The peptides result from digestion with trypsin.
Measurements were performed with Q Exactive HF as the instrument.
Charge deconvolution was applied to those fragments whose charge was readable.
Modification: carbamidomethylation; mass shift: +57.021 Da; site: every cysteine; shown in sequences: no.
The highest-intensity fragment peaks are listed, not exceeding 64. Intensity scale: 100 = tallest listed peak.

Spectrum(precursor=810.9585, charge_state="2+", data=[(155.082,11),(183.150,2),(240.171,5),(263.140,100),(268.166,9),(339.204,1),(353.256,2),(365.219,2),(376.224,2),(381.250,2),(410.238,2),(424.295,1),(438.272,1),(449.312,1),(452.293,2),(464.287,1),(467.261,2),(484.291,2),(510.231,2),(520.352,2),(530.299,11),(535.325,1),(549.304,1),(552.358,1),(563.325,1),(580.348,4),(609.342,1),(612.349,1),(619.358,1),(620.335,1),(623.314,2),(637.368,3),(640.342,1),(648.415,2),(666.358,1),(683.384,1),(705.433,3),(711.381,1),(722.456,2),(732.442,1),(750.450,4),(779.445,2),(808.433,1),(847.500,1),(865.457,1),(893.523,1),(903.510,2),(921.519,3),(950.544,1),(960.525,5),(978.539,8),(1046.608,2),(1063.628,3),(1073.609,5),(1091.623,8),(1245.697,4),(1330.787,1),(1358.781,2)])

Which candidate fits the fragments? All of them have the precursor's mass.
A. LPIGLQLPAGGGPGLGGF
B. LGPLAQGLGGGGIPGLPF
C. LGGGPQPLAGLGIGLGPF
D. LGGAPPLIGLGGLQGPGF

Answer: B (LGPLAQGLGGGGIPGLPF). For the b and y ions, the match counts are 1 for A, 13 for B, 2 for C and 0 for D.

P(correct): 99%
Identified fragments: 155.08 internal-GP; 240.17 a3; 263.14 y2; 268.17 b3; 339.20 internal-GPLA; 353.26 a4; 365.22 internal-PGLP; 376.22 y3; 381.25 b4; 410.24 internal-PLAQ; 467.26 internal-PLAQG; 530.30 y5; 563.33 b6-NH3; 580.35 b6; 619.36 b7-H2O; 637.37 b7; 722.46 a8; 732.44 b8-H2O; 750.45 b8; 893.52 a11; 903.51 b11-H2O; 921.52 b11; 950.54 a12; 960.53 b12-H2O; 978.54 b12; 1063.63 a13; 1073.61 b13-H2O; 1091.62 b13; 1245.70 b15; 1330.79 a16; 1358.78 b16